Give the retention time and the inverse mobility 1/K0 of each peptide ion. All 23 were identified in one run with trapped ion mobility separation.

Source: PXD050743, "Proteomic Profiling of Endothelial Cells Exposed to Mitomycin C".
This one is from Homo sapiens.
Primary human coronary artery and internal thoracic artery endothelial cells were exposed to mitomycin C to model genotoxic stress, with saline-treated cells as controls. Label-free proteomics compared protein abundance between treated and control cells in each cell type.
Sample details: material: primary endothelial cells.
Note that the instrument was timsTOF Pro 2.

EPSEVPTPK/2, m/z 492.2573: 11.5 min, 1/K0 0.849
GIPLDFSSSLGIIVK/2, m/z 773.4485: 60.0 min, 1/K0 1.091
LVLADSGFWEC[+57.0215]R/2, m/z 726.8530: 46.0 min, 1/K0 1.025
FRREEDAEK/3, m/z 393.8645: 5.3 min, 1/K0 0.739
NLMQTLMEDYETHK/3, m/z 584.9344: 51.6 min, 1/K0 0.830
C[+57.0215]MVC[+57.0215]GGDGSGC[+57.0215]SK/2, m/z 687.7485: 7.7 min, 1/K0 0.966
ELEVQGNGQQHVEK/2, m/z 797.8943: 9.3 min, 1/K0 1.042
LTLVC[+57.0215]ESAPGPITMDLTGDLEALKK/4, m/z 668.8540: 58.1 min, 1/K0 0.997
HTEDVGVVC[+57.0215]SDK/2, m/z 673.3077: 9.6 min, 1/K0 0.979
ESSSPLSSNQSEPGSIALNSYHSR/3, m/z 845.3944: 26.5 min, 1/K0 1.083
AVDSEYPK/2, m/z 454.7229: 8.7 min, 1/K0 0.832
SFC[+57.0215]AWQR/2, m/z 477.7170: 19.0 min, 1/K0 0.818
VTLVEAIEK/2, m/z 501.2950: 31.2 min, 1/K0 0.836
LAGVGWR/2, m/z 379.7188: 21.1 min, 1/K0 0.718
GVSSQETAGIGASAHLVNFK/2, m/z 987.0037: 32.5 min, 1/K0 1.249
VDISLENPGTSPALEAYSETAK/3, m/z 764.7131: 43.8 min, 1/K0 1.007
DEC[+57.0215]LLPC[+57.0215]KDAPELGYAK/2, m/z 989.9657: 34.0 min, 1/K0 1.211
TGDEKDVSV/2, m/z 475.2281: 9.5 min, 1/K0 0.820
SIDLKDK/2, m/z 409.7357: 8.8 min, 1/K0 0.781
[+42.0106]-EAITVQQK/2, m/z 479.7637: 33.3 min, 1/K0 0.824
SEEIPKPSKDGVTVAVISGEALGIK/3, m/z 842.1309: 44.1 min, 1/K0 0.983
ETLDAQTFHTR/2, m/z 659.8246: 15.5 min, 1/K0 1.005
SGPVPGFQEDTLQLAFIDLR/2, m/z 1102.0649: 61.3 min, 1/K0 1.262